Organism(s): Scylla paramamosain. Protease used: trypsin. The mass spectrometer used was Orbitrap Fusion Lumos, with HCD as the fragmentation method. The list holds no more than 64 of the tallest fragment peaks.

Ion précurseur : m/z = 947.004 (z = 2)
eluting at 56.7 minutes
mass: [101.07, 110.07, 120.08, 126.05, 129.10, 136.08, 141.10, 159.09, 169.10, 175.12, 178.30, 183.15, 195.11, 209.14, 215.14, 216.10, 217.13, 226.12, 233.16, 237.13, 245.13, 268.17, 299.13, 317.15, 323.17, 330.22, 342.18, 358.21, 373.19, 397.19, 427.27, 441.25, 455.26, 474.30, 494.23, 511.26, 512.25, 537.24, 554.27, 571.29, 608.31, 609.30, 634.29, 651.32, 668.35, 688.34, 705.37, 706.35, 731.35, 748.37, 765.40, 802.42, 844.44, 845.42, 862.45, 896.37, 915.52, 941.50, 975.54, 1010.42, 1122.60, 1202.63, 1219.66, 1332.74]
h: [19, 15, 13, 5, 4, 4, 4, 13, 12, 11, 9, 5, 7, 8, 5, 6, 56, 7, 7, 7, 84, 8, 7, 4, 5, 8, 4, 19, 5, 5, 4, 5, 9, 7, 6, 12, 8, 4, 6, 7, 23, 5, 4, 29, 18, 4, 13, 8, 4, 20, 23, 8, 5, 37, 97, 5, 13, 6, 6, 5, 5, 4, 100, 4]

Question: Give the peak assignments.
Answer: 1219.66: y_11; 862.45: y_8; 245.13: int. PF; 217.13: int. PF-CO; 845.42: y_8-NH3; 651.32: y_6-NH3; 765.40: y_7; 748.37: y_7-NH3; 101.07: Q immonium; 358.21: int. PFI; 668.35: y_6; 120.08: F immonium; 175.12: y_1; 455.26: int. PFIP; 195.11: int. PP; 299.13: b_3-H2O; 571.29: y_5; 226.12: int. QP; 554.27: y_5-NH3; 975.54: y_9; 216.10: int. SQ; 494.23: int. PPQGN; 323.17: int. PPQ; 1122.60: y_10; 373.19: int. QPF; 317.15: b_3; 1202.63: y_11-NH3; 1332.74: y_12

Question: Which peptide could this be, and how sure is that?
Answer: {"TSQPFIPFIPPPPQGNR": "99%"}

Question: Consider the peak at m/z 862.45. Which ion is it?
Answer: mz=862.45; ion=y_8; description=the last 8 residues (PPPPQGNR), charge 1+